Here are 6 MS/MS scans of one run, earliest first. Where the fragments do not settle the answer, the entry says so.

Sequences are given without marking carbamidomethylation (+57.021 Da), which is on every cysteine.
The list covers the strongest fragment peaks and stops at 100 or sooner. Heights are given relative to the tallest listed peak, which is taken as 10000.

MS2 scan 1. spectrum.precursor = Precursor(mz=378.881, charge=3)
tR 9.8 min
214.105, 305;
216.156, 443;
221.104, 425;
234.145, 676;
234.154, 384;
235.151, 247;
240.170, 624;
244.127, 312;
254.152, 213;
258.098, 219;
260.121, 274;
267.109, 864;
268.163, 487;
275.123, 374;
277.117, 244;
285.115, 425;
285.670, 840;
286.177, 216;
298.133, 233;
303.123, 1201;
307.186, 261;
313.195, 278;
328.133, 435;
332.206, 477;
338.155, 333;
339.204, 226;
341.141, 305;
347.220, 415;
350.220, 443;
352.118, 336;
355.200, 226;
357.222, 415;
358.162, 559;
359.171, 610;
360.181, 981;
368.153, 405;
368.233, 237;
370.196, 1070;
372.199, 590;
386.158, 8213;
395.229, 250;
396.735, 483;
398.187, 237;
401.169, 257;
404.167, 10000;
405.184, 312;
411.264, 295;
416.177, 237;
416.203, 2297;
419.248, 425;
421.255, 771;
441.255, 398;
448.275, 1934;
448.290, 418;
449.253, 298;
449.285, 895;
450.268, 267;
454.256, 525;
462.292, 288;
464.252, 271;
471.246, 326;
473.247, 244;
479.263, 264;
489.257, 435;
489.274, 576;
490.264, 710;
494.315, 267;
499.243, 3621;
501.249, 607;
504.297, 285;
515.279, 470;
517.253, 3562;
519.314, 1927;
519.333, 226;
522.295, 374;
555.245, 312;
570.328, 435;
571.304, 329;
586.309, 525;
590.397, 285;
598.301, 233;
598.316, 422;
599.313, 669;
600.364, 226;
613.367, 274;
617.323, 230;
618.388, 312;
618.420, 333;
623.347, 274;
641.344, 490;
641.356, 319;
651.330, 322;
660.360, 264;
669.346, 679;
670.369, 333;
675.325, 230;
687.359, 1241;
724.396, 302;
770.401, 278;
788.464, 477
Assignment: unidentified
Measured neutral mass: 1133.621 Da

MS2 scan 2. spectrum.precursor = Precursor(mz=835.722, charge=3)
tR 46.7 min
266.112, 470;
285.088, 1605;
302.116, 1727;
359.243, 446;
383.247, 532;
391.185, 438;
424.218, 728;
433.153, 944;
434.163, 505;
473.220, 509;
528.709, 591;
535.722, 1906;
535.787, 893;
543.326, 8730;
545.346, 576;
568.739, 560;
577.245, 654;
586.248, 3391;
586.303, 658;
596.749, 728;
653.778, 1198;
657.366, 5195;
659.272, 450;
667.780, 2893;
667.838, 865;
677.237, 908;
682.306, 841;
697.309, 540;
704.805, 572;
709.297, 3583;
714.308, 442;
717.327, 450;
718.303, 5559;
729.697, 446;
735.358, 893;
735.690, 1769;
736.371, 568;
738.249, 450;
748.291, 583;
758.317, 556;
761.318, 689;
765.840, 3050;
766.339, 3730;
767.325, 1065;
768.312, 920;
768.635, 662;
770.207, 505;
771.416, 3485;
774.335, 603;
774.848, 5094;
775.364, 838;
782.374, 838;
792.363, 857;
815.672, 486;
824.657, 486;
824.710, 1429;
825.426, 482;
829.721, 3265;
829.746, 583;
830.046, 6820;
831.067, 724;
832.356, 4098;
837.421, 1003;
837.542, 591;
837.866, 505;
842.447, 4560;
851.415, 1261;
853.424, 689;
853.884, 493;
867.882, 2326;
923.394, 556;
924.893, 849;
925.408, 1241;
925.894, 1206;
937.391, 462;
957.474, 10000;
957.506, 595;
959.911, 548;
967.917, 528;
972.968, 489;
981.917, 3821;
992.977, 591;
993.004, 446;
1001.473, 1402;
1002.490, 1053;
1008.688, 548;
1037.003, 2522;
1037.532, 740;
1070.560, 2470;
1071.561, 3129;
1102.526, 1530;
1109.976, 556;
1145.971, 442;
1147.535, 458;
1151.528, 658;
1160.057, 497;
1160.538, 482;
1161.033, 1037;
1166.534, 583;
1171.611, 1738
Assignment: WDMAGDKNEKHTIDANNPSAIR plus a sodium ion in place of a proton (+21.982 Da), site not determined - strong
Measured neutral mass: 2504.144 Da
Peak labels:
- b(2), 302.116
- y(3), 359.243
- b(3), 433.153
- y(10)++, 535.787
- y(5), 543.326
- y(11)++, 586.303
- y(6), 657.366
- b(11)-NH3++, 659.272
- b(11)++, 667.780
- b(12)-H2O++, 709.297
- b(12)++, 718.303
- y(20)+++, 735.358
- y(20)+++ M+1, 735.690
- b(13)-H2O++, 765.840
- b(13)-NH3++, 766.339
- y(7), 771.416
- b(13)++, 774.848
- y(8)-NH3, 825.426
- precursor-H2O+++, 829.721
- precursor-NH3+++, 830.046
- b(14)++, 832.356
- y(8), 842.447
- y(15)++, 851.415
- b(15)++, 867.882
- b(16)++, 924.893
- y(9), 957.474
- y(17)++, 972.968
- b(17)++, 981.917
- y(18)-NH3++, 992.977
- y(18)++, 1001.473
- y(19)++, 1037.003
- y(10), 1070.560
- y(10) M+1, 1071.561
- y(20)++, 1102.526
- y(21)-NH3++, 1151.528
- y(21)++, 1160.057
- y(11), 1171.611

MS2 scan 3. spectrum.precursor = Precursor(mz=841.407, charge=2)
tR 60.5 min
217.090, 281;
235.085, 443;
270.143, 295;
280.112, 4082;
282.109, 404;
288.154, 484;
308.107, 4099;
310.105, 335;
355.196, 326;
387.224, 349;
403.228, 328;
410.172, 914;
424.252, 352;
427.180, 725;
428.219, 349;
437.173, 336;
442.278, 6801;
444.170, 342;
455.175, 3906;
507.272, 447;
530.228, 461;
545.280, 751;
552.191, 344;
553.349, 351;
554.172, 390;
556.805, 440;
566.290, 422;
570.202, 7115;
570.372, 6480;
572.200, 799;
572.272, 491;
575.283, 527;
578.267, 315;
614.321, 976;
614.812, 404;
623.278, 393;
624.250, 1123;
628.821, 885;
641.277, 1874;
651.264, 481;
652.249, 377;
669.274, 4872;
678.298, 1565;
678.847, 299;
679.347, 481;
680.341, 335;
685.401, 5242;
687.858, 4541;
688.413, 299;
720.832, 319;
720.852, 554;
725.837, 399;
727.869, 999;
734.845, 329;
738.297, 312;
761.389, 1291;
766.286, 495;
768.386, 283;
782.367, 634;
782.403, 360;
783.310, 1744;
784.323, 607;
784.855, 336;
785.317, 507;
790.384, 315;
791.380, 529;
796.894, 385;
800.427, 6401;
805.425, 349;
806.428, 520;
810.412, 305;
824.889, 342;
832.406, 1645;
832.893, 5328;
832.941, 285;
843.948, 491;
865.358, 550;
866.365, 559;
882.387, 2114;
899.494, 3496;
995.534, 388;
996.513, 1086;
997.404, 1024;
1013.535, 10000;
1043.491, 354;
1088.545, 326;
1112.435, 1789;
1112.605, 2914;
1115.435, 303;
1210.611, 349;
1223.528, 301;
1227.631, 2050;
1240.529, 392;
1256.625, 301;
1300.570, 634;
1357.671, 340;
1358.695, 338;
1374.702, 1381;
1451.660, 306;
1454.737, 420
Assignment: CFFDVNVDDKPLGR - moderate
Measured neutral mass: 1680.799 Da
Peak labels:
- a(2), 280.112
- b(2), 308.107
- int. FFD, 410.172
- a(3), 427.180
- y(4), 442.278
- int. NVDD, 444.170
- b(3), 455.175
- y(9)++, 507.272
- b(4)-H2O, 552.191
- y(5)-NH3, 553.349
- y(10)++, 556.805
- b(4), 570.202
- y(5), 570.372
- y(11)++, 614.321
- a(5), 641.277
- b(5)-H2O, 651.264
- b(5), 669.274
- y(12)-H2O++, 678.847
- y(12)-NH3++, 679.347
- y(6), 685.401
- y(12)++, 687.858
- b(12)++, 725.837
- y(13)++, 761.389
- b(6)-NH3, 766.286
- b(6), 783.310
- y(7), 800.427
- precursor-H2O++, 832.406
- precursor-NH3++, 832.893
- b(7)-NH3, 865.358
- b(7)-NH3 M+1, 866.365
- b(7), 882.387
- y(8), 899.494
- y(9)-H2O, 995.534
- y(9)-NH3, 996.513
- b(8), 997.404
- y(9), 1013.535
- b(9), 1112.435
- y(10), 1112.605
- y(11)-NH3, 1210.611
- y(11), 1227.631
- b(10), 1240.529
- y(12)-NH3, 1357.671
- y(12), 1374.702

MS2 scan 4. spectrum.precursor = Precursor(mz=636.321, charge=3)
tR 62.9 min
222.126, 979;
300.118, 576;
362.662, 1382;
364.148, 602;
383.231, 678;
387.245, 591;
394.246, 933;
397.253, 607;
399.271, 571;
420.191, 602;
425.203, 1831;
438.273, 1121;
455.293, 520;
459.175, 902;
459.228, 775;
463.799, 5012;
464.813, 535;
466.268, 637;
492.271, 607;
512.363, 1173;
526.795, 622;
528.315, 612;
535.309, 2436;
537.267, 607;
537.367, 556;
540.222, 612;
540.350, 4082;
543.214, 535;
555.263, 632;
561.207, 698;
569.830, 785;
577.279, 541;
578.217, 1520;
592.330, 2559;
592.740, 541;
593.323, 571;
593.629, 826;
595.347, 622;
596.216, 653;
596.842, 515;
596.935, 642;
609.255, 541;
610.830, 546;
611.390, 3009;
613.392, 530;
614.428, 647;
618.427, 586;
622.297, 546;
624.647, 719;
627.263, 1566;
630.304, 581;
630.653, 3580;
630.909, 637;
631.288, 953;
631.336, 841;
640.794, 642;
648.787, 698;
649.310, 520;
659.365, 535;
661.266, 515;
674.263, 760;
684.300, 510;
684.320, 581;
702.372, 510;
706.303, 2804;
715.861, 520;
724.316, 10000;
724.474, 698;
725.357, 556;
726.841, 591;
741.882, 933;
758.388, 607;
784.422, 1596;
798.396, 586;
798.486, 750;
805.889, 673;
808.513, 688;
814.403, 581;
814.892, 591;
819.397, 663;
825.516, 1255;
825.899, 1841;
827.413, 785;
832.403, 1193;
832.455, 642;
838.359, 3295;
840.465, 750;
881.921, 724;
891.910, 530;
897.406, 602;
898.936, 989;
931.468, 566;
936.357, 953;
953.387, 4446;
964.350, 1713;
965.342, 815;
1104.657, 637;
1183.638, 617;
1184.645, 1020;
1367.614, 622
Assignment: KQGLLALT(-h2o)FDNPSDYDK - weak
Measured neutral mass: 1905.941 Da
Peak labels:
- int. PSD, 300.118
- y(6)++, 362.662
- y(3), 425.203
- int. LT(-h2o)FD, 459.228
- b(10)-NH3++, 526.795
- b(10)++, 535.309
- y(4), 540.222
- b(5), 540.350
- b(11)++, 592.330
- y(16)+++, 593.629
- y(5)-H2O, 609.255
- b(6), 611.390
- y(5), 627.263
- precursor-NH3+++, 630.653
- y(11)++, 648.787
- y(12)++, 684.300
- y(6)-H2O, 706.303
- y(6), 724.316
- b(7), 724.474
- b(14)++, 741.882
- b(15)-H2O++, 814.403
- b(15)-NH3++, 814.892
- y(15)++, 825.899
- y(7), 838.359
- y(8)-NH3, 936.357
- y(8), 953.387
- b(11), 1183.638
- y(12), 1367.614

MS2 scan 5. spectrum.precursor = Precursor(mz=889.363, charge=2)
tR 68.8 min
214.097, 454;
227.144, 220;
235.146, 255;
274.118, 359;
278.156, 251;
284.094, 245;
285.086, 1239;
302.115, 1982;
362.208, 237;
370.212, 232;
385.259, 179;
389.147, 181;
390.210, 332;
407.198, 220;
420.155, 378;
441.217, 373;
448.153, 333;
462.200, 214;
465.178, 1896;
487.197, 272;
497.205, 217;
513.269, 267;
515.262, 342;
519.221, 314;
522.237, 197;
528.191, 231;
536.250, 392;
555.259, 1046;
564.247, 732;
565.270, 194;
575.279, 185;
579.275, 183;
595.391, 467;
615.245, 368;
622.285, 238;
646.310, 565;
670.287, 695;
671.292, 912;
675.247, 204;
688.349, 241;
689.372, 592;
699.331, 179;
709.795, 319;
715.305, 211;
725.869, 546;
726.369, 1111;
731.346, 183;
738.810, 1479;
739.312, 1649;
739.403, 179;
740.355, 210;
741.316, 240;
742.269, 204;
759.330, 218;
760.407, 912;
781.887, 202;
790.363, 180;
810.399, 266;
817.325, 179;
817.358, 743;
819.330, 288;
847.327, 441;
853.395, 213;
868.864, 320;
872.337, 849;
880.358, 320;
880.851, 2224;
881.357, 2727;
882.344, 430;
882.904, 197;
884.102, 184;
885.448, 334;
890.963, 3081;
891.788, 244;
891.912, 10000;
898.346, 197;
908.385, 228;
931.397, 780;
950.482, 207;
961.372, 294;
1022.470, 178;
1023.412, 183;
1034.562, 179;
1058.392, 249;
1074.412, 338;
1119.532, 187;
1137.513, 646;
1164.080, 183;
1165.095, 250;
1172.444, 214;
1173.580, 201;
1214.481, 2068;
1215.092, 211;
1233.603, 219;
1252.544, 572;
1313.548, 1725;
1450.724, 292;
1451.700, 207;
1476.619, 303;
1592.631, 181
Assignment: WDYVD(-h2o)GENFDNYMK - weak; else WDYVDGE(-h2o)NFDNYMK - weak
Too few site-determining ions to place the modification firmly.
Measured neutral mass: 1776.711 Da
Peak labels, taking the likeliest candidate:
- a(2), 274.118
- y(2), 278.156
- b(2), 302.115
- y(3), 441.217
- b(3), 465.178
- a(4), 536.250
- y(4), 555.259
- b(4), 564.247
- y(5), 670.287
- y(12)++, 738.810
- y(12)++ M+1, 739.312
- y(6), 817.358
- a(7), 819.330
- b(7), 847.327
- precursor-H2O++, 880.358
- precursor-NH3++, 880.851
- precursor-NH3++ M+1, 881.357
- y(7), 931.397
- b(8), 961.372
- y(10), 1214.481
- y(11), 1313.548
- y(12), 1476.619

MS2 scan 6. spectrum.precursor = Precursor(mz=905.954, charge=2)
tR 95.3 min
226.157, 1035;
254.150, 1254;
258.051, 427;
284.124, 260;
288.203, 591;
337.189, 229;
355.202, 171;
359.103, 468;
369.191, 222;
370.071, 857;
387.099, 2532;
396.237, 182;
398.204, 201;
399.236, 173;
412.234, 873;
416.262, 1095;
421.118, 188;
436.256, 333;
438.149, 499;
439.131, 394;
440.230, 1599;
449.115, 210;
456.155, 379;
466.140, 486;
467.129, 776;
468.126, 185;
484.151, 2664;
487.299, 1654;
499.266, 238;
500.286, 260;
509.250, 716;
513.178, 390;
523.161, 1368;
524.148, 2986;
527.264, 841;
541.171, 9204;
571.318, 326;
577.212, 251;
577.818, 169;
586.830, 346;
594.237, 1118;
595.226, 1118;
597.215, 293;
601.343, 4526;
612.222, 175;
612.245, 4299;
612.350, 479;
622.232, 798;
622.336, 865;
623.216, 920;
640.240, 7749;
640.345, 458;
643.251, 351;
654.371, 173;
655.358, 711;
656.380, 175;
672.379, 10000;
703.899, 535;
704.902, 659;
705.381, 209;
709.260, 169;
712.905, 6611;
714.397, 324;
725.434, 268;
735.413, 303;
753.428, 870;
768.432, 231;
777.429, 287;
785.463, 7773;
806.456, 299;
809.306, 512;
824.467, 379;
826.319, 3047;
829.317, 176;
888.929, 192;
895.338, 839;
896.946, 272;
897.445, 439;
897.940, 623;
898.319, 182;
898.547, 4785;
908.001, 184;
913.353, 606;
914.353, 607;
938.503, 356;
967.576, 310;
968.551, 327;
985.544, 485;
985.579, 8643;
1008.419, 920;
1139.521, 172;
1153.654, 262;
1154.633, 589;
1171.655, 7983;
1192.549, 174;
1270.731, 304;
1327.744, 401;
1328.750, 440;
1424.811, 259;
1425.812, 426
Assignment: CN(-nh3)EPGVWSLLANAQIR - weak; else CN(-nh3)EPGVWSILANAQIR - weak
I/L variants: identical fragment masses.
Measured neutral mass: 1809.893 Da
Peak labels, taking the likeliest candidate:
- int. PGV, 254.150
- b(2), 258.051
- int. EPG, 284.124
- y(2), 288.203
- a(3), 359.103
- b(3)-NH3, 370.071
- b(3), 387.099
- y(3)-NH3, 399.236
- y(3), 416.262
- int. PGVW, 440.230
- a(4), 456.155
- b(4)-H2O, 466.140
- b(4), 484.151
- y(4), 487.299
- int. WSLL, 500.286
- a(5), 513.178
- b(5)-H2O, 523.161
- b(5)-NH3, 524.148
- int. PGVWS, 527.264
- b(5), 541.171
- y(10)-NH3++, 577.818
- y(5), 601.343
- a(6), 612.245
- b(6)-H2O, 622.232
- b(6)-NH3, 623.216
- b(6), 640.240
- int. PGVWSL, 640.345
- y(6)-NH3, 655.358
- y(6), 672.379
- y(13)-H2O++, 703.899
- y(13)++, 712.905
- y(7)-NH3, 768.432
- y(14)++, 777.429
- y(7), 785.463
- b(7), 826.319
- b(8)-H2O, 895.338
- precursor-H2O++, 896.946
- precursor-NH3++, 897.445
- precursor-NH3++ M+1, 897.940
- y(8), 898.547
- b(8), 913.353
- b(8) M+1, 914.353
- y(9)-H2O, 967.576
- y(9)-NH3, 968.551
- y(9), 985.579
- b(9)-H2O, 1008.419
- b(10), 1139.521
- y(10)-H2O, 1153.654
- y(10)-NH3, 1154.633
- y(10), 1171.655
- b(11)-H2O, 1192.549
- y(11), 1270.731
- y(12), 1327.744
- y(12) M+1, 1328.750
- y(13), 1424.811
- y(13) M+1, 1425.812

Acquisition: Organism: Adineta vaga. The enzyme used for digestion was trypsin. Data were collected on timsTOF Pro.